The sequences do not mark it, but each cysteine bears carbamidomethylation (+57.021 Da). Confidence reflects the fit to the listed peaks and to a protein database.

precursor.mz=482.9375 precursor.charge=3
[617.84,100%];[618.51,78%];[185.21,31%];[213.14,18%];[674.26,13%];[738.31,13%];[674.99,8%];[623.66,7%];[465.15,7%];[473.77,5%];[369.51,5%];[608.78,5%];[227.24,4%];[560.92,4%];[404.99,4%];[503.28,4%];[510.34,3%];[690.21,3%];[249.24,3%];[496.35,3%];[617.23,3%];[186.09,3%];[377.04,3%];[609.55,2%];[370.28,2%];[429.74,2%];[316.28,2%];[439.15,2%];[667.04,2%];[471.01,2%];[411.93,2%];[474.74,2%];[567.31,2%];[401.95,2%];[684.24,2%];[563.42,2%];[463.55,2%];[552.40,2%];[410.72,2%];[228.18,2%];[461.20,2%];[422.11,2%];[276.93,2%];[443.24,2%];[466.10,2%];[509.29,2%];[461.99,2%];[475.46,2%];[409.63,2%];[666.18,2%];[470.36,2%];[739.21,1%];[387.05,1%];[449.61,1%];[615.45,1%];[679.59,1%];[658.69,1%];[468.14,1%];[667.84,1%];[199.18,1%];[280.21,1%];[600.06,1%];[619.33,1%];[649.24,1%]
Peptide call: VINDFVEK[+6.0201]GTQGK[+6.0201]
Reliability: very high, 99%
PTMs: a heavy SILAC label on K8 and a heavy SILAC label on K13; Molecular formula: C51[13C]12H103N17O21; Theoretical neutral mass: 1445.7917 Da; Bonds covered: 7 of 12; Measured neutral mass: 1445.791 Da
Marked peaks:
- 439.15: y4
- 496.35: y5
- 429.74: y8++
- 503.28: y9++
- 560.92: y10++
- 617.84: y11++
- 674.26: y12++
- 213.14: b2
- 185.21: a2

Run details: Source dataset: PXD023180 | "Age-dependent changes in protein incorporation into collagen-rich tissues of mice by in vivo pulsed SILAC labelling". The sample was obtained from Mus musculus. Protease for the digest: trypsin. Fragmented by CID. Fragment tolerance: 0.5 m/z.